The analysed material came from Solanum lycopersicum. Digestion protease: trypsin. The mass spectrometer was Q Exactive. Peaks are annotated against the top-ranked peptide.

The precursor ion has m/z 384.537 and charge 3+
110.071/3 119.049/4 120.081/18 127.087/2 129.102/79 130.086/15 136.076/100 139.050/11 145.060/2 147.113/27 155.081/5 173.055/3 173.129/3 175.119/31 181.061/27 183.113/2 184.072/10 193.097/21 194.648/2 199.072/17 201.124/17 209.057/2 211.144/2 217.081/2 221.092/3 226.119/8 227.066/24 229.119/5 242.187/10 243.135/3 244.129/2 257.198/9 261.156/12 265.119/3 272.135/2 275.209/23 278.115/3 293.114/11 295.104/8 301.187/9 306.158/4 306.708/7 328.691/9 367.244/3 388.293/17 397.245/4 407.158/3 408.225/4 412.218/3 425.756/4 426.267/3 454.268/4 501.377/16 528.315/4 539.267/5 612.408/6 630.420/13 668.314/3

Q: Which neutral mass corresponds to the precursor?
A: 1150.589 Da, the result of (m/z minus 1.00728) times 3.

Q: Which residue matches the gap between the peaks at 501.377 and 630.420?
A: A gap of 129.043 fits glutamate (E), residue mass 129.043.

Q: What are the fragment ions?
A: 147.11 -> y1 +K | 275.21 -> y2 +K | 388.29 -> y3 +I | 194.65 -> y3(2+) | 501.38 -> y4 +I | 630.42 -> y5 +E | 397.25 -> y6(2+) +Y | 425.76 -> y7(2+) +G | 454.27 -> y8(2+) +G | 129.10 -> y1-H2O | 130.09 -> y1-NH3 | 257.20 -> y2-H2O | 612.41 -> y5-H2O | 306.71 -> y5-H2O(2+) | 227.07 -> b2-H2O | 217.08 -> a2 | 145.06 -> int. DG-CO | 173.06 -> int. DG | 193.10 -> int. GY-CO | 221.09 -> int. GY | 242.19 -> int. IK | 243.14 -> int. EI | 265.12 -> int. YE-CO | 278.12 -> int. GGY | 293.11 -> int. YE | 407.16 -> int. GGYE | 136.08 -> immonium Y

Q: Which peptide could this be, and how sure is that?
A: EDGGYEIIKK (very strong, 99%)

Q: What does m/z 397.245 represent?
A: m/z 397.245 = y6(2+); the last 6 residues (YEIIKK), charge 2+.